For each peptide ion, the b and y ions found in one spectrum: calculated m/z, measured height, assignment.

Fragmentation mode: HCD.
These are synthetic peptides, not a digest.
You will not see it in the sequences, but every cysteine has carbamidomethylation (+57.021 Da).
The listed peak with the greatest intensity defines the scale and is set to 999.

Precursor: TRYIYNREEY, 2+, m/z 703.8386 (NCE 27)
182.0812 196 y1
258.1561 268 b2
311.1237 40 y2
421.2194 68 b3
440.1664 22 y3
484.2591 324 b7²⁺
534.3035 208 b4
548.7803 348 b8²⁺
596.2675 74 y4
613.3016 999 b9²⁺
653.3148 166 y9²⁺
697.3668 155 b5
710.3104 154 y5
811.4097 110 b6
873.3737 289 y6
986.4578 195 y7
1149.5211 567 y8

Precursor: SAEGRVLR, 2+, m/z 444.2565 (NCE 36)
159.0764 629 b2
175.1190 999 y1
288.1190 64 b3
288.2030 102 y2
300.7007 741 y5²⁺
387.2714 90 y3
400.7405 104 y7²⁺
501.2416 232 b5
600.3100 84 b6
713.3940 383 b7

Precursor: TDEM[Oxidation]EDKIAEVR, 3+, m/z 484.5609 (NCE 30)
175.1190 276 y1
217.0819 522 b2
274.1874 707 y2
294.1792 23 y5²⁺
346.1245 59 b3
358.2267 65 y6²⁺
403.2299 277 y3
415.7402 138 y7²⁺
474.2671 999 y4
480.2614 96 y8²⁺
493.1599 70 b4
553.7792 388 y9²⁺
587.3511 432 y5
618.3005 755 y10²⁺
622.2025 45 b5
675.8139 938 y11²⁺
715.4461 130 y6
737.2294 42 b6
830.4730 156 y7
865.3244 50 b7
959.5156 150 y8

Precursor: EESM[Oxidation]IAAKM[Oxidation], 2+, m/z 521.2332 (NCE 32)
166.0532 999 y1
294.1482 298 y2
365.1853 199 y3
436.2224 515 y4
549.3065 185 y5
696.3419 107 y6
783.3739 165 y7

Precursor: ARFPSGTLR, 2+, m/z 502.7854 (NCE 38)
175.1190 807 y1
228.1455 292 b2
288.2030 63 y2
315.6821 220 y6²⁺
359.1876 43 b7²⁺
375.2139 98 b3
389.2163 47 y7²⁺
446.2722 78 y4
467.2669 45 y8²⁺
533.3042 242 y5
559.2987 60 b5
616.3202 147 b6
630.3569 999 y6
717.3679 331 b7
777.4254 654 y7
830.4519 104 b8

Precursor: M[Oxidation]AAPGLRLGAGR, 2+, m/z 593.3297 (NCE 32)
175.1190 612 y1
219.0798 999 b2
232.1404 54 y2
290.1169 857 b3
360.1990 168 y4
448.7749 727 y9²⁺
473.2831 307 y5
484.2934 347 y10²⁺
519.8120 412 y11²⁺
557.2752 52 b6
883.4818 60 b9
896.5425 251 y9
1011.5404 151 b11